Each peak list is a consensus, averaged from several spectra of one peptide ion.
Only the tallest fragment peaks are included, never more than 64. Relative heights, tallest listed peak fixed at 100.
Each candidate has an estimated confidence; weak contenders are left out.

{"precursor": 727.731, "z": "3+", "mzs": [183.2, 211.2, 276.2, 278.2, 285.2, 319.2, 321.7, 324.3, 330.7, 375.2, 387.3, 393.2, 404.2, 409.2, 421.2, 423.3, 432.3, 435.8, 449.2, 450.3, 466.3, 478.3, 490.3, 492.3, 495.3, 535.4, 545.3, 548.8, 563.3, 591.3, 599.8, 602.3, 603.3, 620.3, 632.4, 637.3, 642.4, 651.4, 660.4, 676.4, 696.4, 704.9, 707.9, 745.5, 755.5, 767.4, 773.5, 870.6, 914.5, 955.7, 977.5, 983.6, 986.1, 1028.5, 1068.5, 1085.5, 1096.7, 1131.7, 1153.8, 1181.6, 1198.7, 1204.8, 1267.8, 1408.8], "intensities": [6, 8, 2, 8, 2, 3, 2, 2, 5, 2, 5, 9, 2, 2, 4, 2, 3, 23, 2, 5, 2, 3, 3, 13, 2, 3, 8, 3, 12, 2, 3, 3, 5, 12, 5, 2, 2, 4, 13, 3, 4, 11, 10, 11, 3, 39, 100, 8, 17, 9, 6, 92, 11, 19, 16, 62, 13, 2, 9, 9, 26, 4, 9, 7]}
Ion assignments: 278.2 is y2 | 393.2 is y3 | 492.3 is y4 | 620.3 is y5 | 767.4 is y6 | 914.5 is y7 | 1028.5 is y8 | 1085.5 is y9 | 1198.7 is y10 | 599.8 is y10²⁺ | 1408.8 is y12 | 704.9 is y12²⁺ | 986.1 is y18²⁺ | 211.2 is b2 | 563.3 is b6 | 660.4 is b7 | 773.5 is b8 | 870.6 is b9 | 435.8 is b9²⁺ | 983.6 is b10 | 1096.7 is b11 | 548.8 is b11²⁺ | 1153.8 is b12 | 1267.8 is b13 | 707.9 is b14²⁺ | 375.2 is y3-H2O | 602.3 is y5-H2O | 603.3 is y5-NH3 | 1068.5 is y9-NH3 | 1181.6 is y10-NH3 | 545.3 is b6-H2O | 642.4 is b7-H2O | 755.5 is b8-H2O | 183.2 is a2 | 535.4 is a6 | 632.4 is a7 | 745.5 is a8 | 955.7 is a10
Potential peptides:
1. LPPGPTPLPIIGNFFQVDMK [95%]
Molecular formula: C104H161N23O26S
Monoisotopic mass: 2180.1704 Da
Protein match: Cytochrome P450 2C13, male-specific (Cyp2c13, P20814)
Taxon: Rattus norvegicus

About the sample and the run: This one is from Rattus norvegicus. The experiment used CID for fragmentation. The fragment scans are low resolution (about ±0.5 m/z).